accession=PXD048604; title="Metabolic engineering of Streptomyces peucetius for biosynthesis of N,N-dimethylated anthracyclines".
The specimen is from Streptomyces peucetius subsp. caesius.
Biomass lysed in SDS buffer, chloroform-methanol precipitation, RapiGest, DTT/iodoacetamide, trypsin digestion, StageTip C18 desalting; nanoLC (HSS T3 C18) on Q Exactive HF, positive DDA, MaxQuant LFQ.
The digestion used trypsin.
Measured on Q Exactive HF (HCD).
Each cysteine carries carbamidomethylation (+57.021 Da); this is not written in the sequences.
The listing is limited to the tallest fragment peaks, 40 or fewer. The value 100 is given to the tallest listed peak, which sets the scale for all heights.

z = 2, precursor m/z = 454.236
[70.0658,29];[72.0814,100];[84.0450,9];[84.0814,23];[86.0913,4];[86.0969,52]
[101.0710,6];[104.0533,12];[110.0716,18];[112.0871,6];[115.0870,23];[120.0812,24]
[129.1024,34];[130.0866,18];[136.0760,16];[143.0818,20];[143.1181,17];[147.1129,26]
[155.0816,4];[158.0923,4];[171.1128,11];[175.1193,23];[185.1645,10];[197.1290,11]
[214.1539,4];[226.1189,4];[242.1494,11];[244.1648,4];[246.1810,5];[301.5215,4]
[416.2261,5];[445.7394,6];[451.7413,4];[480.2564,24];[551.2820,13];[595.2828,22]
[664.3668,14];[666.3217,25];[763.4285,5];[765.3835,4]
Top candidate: AAVADGFTR (near certain)
Modifications: none | Theoretical neutral mass: 906.4559 Da | Bonds covered: 5 of 8 | Observed mass: 906.457 Da | Order taken from the database: G6-T8
Interpreted peaks:
[70.0658,29] <?>;[72.0814,100] <immonium V>;[84.0450,9] <?>;[84.0814,23] <?>;[86.0913,4] <?>;[86.0969,52] <?>
[101.0710,6] <?>;[104.0533,12] <?>;[110.0716,18] <?>;[112.0871,6] <immonium R-NH3>;[115.0870,23] <a2>;[120.0812,24] <immonium F>
[129.1024,34] <?>;[130.0866,18] <?>;[136.0760,16] <?>;[143.0818,20] <b2>;[143.1181,17] <int. AV-CO>;[147.1129,26] <?>
[155.0816,4] <?>;[158.0923,4] <y1-NH3>;[171.1128,11] <int. AV>;[175.1193,23] <y1>;[185.1645,10] <?>;[197.1290,11] <?>
[214.1539,4] <a3>;[226.1189,4] <?>;[242.1494,11] <b3>;[244.1648,4] <?>;[246.1810,5] <?>;[301.5215,4] <?>
[416.2261,5] <?>;[445.7394,6] <?>;[451.7413,4] <?>;[480.2564,24] <y4>;[551.2820,13] <?>;[595.2828,22] <y5>
[664.3668,14] <?>;[666.3217,25] <y6>;[763.4285,5] <?>;[765.3835,4] <y7>